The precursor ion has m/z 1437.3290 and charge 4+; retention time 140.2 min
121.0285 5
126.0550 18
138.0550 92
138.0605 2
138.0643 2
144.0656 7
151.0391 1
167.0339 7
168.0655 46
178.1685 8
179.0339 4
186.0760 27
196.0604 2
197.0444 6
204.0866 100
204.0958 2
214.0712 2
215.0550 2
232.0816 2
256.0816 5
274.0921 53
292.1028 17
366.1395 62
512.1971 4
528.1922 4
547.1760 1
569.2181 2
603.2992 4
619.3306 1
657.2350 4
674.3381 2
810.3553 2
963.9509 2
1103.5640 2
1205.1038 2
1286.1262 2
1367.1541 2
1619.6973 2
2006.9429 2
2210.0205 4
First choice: none found

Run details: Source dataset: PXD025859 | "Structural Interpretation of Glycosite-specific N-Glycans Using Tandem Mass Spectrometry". Sample conditions: organism: Mus musculus; material: brain; treatment: untreated; extract: C18 desalting, MAX then HILIC glycopeptide enrichment. Cleavage enzyme: trypsin. Instrument: Orbitrap Fusion Lumos, HCD.